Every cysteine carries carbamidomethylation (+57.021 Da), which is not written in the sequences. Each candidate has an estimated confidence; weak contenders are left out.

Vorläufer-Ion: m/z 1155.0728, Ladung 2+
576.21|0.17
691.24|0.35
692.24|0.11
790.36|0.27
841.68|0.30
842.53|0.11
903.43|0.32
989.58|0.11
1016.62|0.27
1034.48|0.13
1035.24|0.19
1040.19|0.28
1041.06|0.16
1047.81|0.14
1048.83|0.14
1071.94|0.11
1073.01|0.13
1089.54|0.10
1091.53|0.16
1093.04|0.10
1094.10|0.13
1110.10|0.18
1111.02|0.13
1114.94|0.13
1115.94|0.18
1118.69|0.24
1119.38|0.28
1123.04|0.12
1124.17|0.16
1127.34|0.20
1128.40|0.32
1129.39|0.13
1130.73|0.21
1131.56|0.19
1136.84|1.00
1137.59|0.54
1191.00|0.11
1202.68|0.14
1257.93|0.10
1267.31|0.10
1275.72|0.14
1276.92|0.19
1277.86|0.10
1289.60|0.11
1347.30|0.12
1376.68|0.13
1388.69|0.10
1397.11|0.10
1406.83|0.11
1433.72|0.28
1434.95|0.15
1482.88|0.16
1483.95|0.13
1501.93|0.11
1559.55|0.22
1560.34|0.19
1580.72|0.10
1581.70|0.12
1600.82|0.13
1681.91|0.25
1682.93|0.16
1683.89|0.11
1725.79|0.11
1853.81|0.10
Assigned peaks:
576.21	y6
691.24	y7
790.36	y8
903.43	y9
1016.62	y10
1202.68	y11
1289.60	y12
1376.68	y13
1433.72	y14
1580.72	y15
1853.81	y18
1034.48	y20++
1406.83	b14
1089.54	b12-H2O
1388.69	b14-H2O
1600.82	b16-H2O
692.24	y7 iso1
Suggested sequence: LGALTEGSFGSSWLLVDSGEAGR
P(correct): 0.99
PTMs: none
Elemental formula: C101H157N27O35
Calculated monoisotopic mass: 2308.1335 Da
Error: -1.1 ppm
Share of listed intensity explained: 25%
Bonds covered: 12 of 22
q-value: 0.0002
Source protein: Large ribosomal subunit protein uL4m (CHLRE_12g520400v5, A0A2K3D422)

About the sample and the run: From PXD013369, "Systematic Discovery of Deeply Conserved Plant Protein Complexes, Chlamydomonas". The biological material was derived from Chlamydomonas reinhardtii. Native lysis (liquid N2 grinding, freeze-thaw, NP40 buffer, sonication) or CelLytic PN nuclear extraction; SEC (BioSep-SEC-s4000) or mixed-bed ion exchange (PolyWAX-PolyWAX-PolyCAT); trypsin digestion (SP3 or in solution); C18 desalting; 75 min topspeed CID LC-MS/MS on Orbitrap Fusion or Fusion Lumos. Sample conditions: run type: fraction series; strain: UTEX 2337 (cell wall-less); material: whole cells; extract: nuclear extract (CelLytic PN kit); method: size exclusion fractionation (BioSep-SEC-s4000), Orbitrap Fusion; fraction: 14. Protease used: trypsin. Expect fragment mass errors of up to 0.5 m/z.